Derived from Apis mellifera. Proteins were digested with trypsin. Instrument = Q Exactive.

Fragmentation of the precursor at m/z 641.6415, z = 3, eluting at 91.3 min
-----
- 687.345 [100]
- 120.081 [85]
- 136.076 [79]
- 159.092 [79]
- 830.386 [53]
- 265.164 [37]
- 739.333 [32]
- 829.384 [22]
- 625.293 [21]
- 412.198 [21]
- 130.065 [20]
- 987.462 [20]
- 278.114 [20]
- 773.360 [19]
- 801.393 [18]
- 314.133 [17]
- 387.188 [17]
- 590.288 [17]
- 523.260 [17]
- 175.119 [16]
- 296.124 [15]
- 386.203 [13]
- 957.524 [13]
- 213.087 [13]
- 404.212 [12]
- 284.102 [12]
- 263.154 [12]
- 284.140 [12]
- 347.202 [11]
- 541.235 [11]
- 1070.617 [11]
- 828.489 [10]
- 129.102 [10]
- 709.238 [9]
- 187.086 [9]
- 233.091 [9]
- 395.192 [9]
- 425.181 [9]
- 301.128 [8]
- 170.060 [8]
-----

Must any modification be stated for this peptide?
No modifications to list.

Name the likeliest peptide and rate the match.
YNFPDTVVWNPWQEK, near certain

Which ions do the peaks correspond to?
* 404.212 = y3
* 590.288 = y4
* 687.345 = y5
* 801.393 = y6
* 987.462 = y7
* 278.114 = b2
* 425.181 = b3
* 129.102 = y1-H2O
* 386.203 = y3-H2O
* 387.188 = y3-NH3
* 213.087 = internal PD
* 284.140 = internal PW
* 296.124 = internal PDT-H2O
* 301.128 = internal WN
* 314.133 = internal PDT
* 412.198 = internal PWQ
* 120.081 = Imm-F
* 136.076 = Imm-Y
* 159.092 = Imm-W

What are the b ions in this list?
b2 and b3.

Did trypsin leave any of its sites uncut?
There are none.

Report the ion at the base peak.
m/z 687.345 represents y5, namely the last 5 residues (PWQEK), charge 1+.